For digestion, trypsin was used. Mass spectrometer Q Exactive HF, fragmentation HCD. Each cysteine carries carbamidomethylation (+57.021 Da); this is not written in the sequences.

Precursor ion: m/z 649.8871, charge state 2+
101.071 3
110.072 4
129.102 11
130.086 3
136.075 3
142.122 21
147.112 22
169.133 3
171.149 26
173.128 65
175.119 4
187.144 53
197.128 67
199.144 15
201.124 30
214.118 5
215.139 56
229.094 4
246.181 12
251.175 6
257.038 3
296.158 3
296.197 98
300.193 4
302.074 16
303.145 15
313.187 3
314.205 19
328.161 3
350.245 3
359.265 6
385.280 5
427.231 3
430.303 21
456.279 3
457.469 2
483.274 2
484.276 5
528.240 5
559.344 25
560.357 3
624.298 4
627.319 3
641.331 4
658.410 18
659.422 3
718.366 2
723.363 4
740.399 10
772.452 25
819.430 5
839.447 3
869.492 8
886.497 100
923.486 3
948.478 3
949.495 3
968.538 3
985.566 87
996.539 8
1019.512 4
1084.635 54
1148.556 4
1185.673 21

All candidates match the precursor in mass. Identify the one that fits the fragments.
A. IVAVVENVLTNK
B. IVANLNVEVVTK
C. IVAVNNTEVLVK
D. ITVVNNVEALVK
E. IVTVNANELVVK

Chosen: D (ITVVNNVEALVK).

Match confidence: 0.99
Marked peaks:
ion	m/z
y8	886.497
b3-H2O	296.197
y9	985.566
b2-H2O	197.128
internal TV-CO	173.128
b2	215.139
y10	1084.635
a2	187.144
internal TV	201.124
internal VV-CO	171.149
y7	772.452
y5	559.344
y1	147.112
y4	430.303
y11	1185.673
b3	314.205
y6	658.410
internal VV	199.144
y2	246.181
y1-H2O	129.102
y3	359.265
internal VN	214.118
y9-H2O²⁺	484.276
internal TVV	300.193
internal NN	229.094
internal VVNN	427.231
y1-NH3	130.086
b9-NH3	923.486
internal VNN	328.161
y9-NH3	968.538
internal VVN	313.187